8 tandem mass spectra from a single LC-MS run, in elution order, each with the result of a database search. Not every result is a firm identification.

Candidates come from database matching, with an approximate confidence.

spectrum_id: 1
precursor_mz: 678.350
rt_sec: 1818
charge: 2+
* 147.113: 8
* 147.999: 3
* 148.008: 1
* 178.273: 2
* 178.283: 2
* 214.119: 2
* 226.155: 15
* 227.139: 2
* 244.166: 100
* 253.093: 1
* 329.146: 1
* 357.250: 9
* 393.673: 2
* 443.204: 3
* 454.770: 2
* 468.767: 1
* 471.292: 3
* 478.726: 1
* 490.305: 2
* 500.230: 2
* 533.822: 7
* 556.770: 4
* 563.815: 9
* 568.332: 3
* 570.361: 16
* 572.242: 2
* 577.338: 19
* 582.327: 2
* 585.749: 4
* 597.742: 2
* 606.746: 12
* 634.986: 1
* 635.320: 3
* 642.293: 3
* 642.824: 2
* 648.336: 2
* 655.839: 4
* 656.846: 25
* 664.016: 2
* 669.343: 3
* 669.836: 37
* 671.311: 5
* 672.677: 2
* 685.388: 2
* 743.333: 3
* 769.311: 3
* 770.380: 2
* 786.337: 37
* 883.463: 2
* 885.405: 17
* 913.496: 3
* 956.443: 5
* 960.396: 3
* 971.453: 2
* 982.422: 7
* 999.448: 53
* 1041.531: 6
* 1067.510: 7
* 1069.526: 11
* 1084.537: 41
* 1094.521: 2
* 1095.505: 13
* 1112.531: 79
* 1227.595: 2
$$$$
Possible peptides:
1) (carb)-GEGREVDVNLPK (prob. 0.75)
Peak identities: 147.113 is y1, 214.119 is int VN, 226.155 is y2-H2O, 227.139 is y2-NH3, 244.166 is y2, 329.146 is int DVN, 357.250 is y3, 393.673 is b7++, 443.204 is b4, 471.292 is y4, 500.230 is b9++, 556.770 is b10++, 563.815 is y10++, 570.361 is y5, 572.242 is b5, 669.343 is parent-H2O++, 669.836 is parent-NH3++, 671.311 is b6, 685.388 is y6, 769.311 is b7-NH3, 786.337 is b7, 885.405 is b8, 913.496 is y8, 971.453 is a9, 982.422 is b9-NH3, 999.448 is b9, 1084.537 is a10, 1094.521 is b10-H2O, 1095.505 is b10-NH3, 1112.531 is b10

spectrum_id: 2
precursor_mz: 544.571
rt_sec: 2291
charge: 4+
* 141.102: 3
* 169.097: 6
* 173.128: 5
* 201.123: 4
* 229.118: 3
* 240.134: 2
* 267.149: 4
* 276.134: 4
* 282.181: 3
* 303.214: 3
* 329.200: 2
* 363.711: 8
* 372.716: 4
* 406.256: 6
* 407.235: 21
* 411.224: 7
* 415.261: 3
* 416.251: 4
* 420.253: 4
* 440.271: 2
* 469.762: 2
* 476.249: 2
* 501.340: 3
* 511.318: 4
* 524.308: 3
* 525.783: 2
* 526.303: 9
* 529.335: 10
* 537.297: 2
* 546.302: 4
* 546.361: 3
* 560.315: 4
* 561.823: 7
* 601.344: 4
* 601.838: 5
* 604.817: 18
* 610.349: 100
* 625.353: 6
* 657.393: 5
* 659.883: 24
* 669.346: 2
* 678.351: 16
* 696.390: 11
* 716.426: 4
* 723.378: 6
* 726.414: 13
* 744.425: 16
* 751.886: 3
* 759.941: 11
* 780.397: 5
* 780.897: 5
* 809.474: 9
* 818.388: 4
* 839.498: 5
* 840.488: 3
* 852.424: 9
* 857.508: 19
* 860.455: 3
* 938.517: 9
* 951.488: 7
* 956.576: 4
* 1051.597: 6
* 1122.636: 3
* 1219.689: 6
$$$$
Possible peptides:
1) KISSIQSIVPALEIANAHRK (prob. 0.90)
Modifications: none | Elemental formula: C96H167N29O28 | Order not fixed by the main ion series: K1-S4, N16-A17, R19-K20
Peak identities: 141.102 is int PA-CO, 169.097 is int PA, 173.128 is int IS-CO, 201.123 is int IS, 282.181 is int PAL, 303.214 is y2, 329.200 is b6++, 363.711 is b7-H2O++, 372.716 is b7++, 407.235 is y11+++, 411.224 is int PALE, 416.251 is b4, 420.253 is b8-H2O++, 440.271 is y3, 469.762 is y8++, 501.340 is a5, 524.308 is int PALEI, 526.303 is y9++, 529.335 is b5, 561.823 is y10++, 601.344 is y11-H2O++, 601.838 is y11-NH3++, 610.349 is y11++, 625.353 is y5, 657.393 is b6, 659.883 is y12++, 696.390 is y6, 716.426 is y13++, 726.414 is b7-H2O, 744.425 is b7, 759.941 is y14++, 809.474 is y7, 839.498 is b8-H2O, 840.488 is b8-NH3, 857.508 is b8, 938.517 is y8, 956.576 is b9, 1051.597 is y9, 1122.636 is y10, 1219.689 is y11

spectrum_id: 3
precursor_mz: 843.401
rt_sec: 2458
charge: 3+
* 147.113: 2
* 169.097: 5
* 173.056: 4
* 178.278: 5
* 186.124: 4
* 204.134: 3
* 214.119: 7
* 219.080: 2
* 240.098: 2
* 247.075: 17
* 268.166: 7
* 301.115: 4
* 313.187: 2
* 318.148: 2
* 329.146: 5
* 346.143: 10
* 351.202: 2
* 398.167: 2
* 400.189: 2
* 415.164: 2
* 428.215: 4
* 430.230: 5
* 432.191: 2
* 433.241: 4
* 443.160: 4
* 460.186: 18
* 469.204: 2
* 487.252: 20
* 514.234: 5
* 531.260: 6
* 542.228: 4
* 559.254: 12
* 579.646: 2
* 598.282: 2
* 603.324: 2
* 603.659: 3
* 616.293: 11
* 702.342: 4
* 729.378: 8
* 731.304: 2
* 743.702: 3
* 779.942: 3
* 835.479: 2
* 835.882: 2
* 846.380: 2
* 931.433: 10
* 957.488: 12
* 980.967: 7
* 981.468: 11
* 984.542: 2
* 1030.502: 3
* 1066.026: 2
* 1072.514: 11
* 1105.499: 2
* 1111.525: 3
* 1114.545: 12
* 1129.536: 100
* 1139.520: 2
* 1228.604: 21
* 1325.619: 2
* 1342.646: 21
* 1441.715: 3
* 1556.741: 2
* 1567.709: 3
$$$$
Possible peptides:
1) (carb)-EQPAVVGLDSEEMERLPGDASQK (prob. 0.40)
Peak identities: 147.113 is y1, 173.056 is b1, 301.115 is b2, 398.167 is b3, 433.241 is y4, 469.204 is b4, 702.342 is y7, 846.380 is y15++, 931.433 is y17++, 980.967 is y18++, 981.468 is y18++ 13C, 1030.502 is y19++, 1066.026 is y20++, 1114.545 is y21++, 1342.646 is y12-H2O

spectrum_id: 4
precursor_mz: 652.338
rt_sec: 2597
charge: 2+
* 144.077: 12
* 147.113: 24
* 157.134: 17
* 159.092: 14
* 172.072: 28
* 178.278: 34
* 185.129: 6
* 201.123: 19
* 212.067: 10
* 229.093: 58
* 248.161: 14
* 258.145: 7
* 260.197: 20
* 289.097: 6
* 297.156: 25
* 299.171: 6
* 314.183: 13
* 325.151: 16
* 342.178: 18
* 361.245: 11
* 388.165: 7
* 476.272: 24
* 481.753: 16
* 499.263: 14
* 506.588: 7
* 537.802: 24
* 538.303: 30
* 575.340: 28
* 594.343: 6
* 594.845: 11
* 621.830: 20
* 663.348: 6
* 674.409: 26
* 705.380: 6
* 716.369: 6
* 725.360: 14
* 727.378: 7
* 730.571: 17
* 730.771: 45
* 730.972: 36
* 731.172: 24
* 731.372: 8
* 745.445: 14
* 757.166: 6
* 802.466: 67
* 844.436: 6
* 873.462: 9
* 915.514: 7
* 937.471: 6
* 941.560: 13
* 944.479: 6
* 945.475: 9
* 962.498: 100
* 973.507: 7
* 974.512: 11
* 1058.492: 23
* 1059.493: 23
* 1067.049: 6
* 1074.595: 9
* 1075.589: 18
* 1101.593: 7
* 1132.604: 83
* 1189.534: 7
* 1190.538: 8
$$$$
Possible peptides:
1) (carb)-QGLC(cam)GAVVDLTK (prob. 0.85)
Modifications: carbamylation on the N-terminus and carbamidomethylation on C4 | Elemental formula: C54H94N16O19S | Order not fixed by the main ion series: none
Peak identities: 144.077 is a1, 147.113 is y1, 172.072 is b1, 212.067 is b2-NH3, 229.093 is b2, 248.161 is y2, 289.097 is int C(cam)GA, 314.183 is a3, 325.151 is b3-NH3, 342.178 is b3, 361.245 is y3, 388.165 is int GLC(cam)G, 476.272 is y4, 481.753 is y9++, 575.340 is y5, 674.409 is y6, 745.445 is y7, 802.466 is y8, 944.479 is y9-H2O, 945.475 is y9-NH3, 962.498 is y9, 1075.589 is y10, 1132.604 is y11

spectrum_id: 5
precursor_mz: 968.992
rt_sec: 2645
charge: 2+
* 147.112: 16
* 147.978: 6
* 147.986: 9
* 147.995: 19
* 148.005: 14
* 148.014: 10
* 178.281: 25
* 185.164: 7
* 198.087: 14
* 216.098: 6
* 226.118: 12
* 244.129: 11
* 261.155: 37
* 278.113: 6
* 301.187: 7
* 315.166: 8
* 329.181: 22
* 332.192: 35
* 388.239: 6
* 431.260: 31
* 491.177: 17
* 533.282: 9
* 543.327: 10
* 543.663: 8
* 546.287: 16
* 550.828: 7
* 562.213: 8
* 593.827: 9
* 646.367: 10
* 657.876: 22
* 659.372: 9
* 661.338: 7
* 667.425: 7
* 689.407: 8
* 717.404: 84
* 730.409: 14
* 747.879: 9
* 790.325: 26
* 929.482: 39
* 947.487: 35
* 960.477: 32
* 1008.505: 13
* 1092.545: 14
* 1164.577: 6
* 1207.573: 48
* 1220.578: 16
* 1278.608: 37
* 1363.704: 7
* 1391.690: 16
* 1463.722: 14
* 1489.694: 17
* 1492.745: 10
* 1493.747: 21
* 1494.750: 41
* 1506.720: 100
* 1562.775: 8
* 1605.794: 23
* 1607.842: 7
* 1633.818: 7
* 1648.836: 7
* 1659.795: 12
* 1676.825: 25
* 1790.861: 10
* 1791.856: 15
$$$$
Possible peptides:
1) (carb)-AYVRLAPDYDALDVANK (prob. 0.75)
Peak identities: 147.112 is y1, 244.129 is y2-NH3, 261.155 is y2, 278.113 is b2, 315.166 is y3-NH3, 332.192 is y3, 431.260 is y4, 491.177 is int PDYD, 533.282 is b4, 546.287 is y5, 562.213 is int PDYDA, 646.367 is b5, 659.372 is y6, 689.407 is a6, 717.404 is b6, 730.409 is y7, 929.482 is b8, 960.477 is parent-NH3++, 1008.505 is y9, 1092.545 is b9, 1207.573 is b10, 1220.578 is y11, 1278.608 is b11, 1363.704 is a12, 1391.690 is b12, 1489.694 is b13-NH3, 1506.720 is b13, 1605.794 is b14, 1648.836 is a15, 1659.795 is b15-NH3, 1676.825 is b15, 1790.861 is b16, 1791.856 is b16 13C

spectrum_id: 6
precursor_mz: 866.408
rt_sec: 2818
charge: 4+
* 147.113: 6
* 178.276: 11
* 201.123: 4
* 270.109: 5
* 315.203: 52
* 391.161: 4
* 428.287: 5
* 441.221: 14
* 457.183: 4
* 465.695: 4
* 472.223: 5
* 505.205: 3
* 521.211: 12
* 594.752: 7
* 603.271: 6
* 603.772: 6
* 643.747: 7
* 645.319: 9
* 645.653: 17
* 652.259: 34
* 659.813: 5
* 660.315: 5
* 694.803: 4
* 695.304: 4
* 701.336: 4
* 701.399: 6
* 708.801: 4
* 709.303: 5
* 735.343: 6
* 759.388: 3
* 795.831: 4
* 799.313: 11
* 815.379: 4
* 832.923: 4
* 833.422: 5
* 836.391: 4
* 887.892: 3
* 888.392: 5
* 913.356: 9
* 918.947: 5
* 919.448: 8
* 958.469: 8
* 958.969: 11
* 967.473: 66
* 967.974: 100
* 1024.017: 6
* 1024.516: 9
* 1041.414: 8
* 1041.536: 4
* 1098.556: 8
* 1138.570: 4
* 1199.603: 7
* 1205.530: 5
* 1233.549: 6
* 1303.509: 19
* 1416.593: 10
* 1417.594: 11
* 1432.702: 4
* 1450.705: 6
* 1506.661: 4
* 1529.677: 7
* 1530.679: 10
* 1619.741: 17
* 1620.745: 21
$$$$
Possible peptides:
1) TRGGS(ph)PYNQFDIIPGDTLGGHTGPAGDSWLPAK (prob. 0.95)
Modifications: phosphorylation on S5 | Elemental formula: C150H225N42O51P | Order not fixed by the main ion series: T1-Y7, F10-D11, G15-D16, T17-L18, G19-H21, P24-D27, S28-W29, P31-A32
Peak identities: 147.113 is y1, 201.123 is y2-NH3, 270.109 is int PGD, 315.203 is y3, 391.161 is int QFD, 428.287 is y4, 441.221 is b5-H3PO4, 457.183 is b8++, 472.223 is b9-H3PO4++, 505.205 is int NQFD, 521.211 is b9++, 603.271 is b11-H3PO4++, 603.772 is b11-H3PO4++ 13C, 643.747 is b11-NH3++, 645.319 is y20+++, 645.653 is y20+++ 13C, 652.259 is b11++, 659.813 is b12-H3PO4++, 660.315 is b12-H3PO4++ 13C, 701.336 is b7-H3PO4, 701.399 is y6, 708.801 is b12++, 709.303 is b12++ 13C, 799.313 is b7, 815.379 is b8-H3PO4, 832.923 is y17++, 833.422 is y17++ 13C, 913.356 is b8, 918.947 is y19++, 919.448 is y19++ 13C, 958.469 is y20-H2O++, 958.969 is y20-NH3++, 967.473 is y20++, 967.974 is y20++ 13C, 1024.017 is y21++, 1024.516 is y10-NH3, 1041.414 is b9, 1041.536 is y10, 1098.556 is y11, 1199.603 is y12, 1205.530 is b11-H3PO4, 1303.509 is b11, 1416.593 is b12, 1417.594 is b12 13C, 1432.702 is y15-H2O, 1450.705 is y15, 1529.677 is b13, 1530.679 is b13 13C

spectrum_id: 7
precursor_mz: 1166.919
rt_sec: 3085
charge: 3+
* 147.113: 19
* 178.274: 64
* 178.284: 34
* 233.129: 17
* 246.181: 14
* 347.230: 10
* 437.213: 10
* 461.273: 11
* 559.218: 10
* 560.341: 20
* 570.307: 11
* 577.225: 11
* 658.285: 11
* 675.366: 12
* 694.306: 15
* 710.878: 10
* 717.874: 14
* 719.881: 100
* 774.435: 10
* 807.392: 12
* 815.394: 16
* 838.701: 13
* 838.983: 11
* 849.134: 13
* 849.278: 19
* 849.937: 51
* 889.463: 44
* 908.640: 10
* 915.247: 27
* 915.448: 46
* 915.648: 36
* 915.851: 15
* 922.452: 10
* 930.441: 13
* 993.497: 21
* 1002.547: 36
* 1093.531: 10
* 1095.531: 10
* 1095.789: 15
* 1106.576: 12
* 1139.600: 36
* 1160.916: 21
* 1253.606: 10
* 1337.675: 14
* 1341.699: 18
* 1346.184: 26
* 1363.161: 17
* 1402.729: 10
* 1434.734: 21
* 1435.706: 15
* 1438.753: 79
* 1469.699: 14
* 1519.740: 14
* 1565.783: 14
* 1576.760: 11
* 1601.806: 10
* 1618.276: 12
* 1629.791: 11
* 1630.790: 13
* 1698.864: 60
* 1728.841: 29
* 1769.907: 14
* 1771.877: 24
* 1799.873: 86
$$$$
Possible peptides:
1) DSTGSFVLPFRQVMYAPYPTTHIDVDVNTVK at M+1 (prob. 0.99)
Modifications: none | Elemental formula: C159H241N39O48S | Order not fixed by the main ion series: D1-V7, P9-V13
Peak identities: 147.113 is y1, 246.181 is y2, 347.230 is y3, 437.213 is int PTTH, 461.273 is y4, 560.341 is y5, 570.307 is y10++, 577.225 is b6-H2O, 675.366 is y6, 694.306 is b7, 710.878 is y13-H2O++, 717.874 is b13++, 719.881 is y13++, 774.435 is y7, 807.392 is b8, 849.937 is y15++, 889.463 is y8, 1002.547 is y9, 1139.600 is y10, 1160.916 is parent-NH3+++, 1337.675 is y23-NH3++, 1341.699 is y12, 1346.184 is y23++, 1402.729 is y24++, 1434.734 is b13, 1438.753 is y13, 1469.699 is b26++, 1565.783 is b14, 1601.806 is y14, 1618.276 is b29-NH3++, 1698.864 is y15, 1728.841 is b15, 1769.907 is y16, 1771.877 is a16, 1799.873 is b16

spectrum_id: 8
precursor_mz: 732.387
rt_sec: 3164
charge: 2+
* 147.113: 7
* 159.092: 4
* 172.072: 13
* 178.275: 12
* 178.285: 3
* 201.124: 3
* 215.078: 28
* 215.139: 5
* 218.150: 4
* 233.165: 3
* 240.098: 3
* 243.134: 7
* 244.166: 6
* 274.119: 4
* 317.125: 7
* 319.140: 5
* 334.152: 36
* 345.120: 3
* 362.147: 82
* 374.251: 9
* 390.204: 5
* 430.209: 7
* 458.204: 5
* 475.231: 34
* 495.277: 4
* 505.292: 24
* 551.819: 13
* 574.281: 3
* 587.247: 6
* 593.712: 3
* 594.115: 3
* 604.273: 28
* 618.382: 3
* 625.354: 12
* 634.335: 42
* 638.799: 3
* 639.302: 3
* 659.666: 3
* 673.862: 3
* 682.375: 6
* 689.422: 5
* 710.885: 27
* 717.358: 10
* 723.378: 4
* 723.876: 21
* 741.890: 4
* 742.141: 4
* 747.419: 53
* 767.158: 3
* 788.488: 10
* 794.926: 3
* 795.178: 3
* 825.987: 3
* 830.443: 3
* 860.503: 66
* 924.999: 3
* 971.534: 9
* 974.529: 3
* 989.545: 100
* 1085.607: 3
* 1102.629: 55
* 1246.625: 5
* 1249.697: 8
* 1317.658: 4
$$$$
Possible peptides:
1) (carb)-GNFLELLEMRAK (prob. 0.85)
Modifications: carbamylation on the N-terminus | Elemental formula: C64H106N18O19S | Order not fixed by the main ion series: none
Peak identities: 147.113 is y1, 201.124 is y2-NH3, 215.078 is b2, 215.139 is int LE-CO, 218.150 is y2, 243.134 is int LE, 334.152 is a3, 345.120 is b3-NH3, 362.147 is b3, 374.251 is y3, 390.204 is int FLE, 458.204 is b4-NH3, 475.231 is b4, 495.277 is y8++, 505.292 is y4, 551.819 is y9++, 587.247 is b5-NH3, 604.273 is b5, 625.354 is y10++, 634.335 is y5, 673.862 is y11-NH3++, 682.375 is y11++, 717.358 is b6, 723.378 is parent-H2O++, 723.876 is parent-NH3++, 747.419 is y6, 830.443 is b7, 860.503 is y7, 971.534 is y8-H2O, 989.545 is y8, 1085.607 is y9-NH3, 1102.629 is y9, 1246.625 is b10, 1249.697 is y10, 1317.658 is b11

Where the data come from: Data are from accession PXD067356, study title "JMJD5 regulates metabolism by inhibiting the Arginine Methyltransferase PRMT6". Species in the dataset: Homo sapiens and Mus musculus. Protease: trypsin. Tandem mass spectra were obtained on Orbitrap Fusion Lumos by means of HCD fragmentation.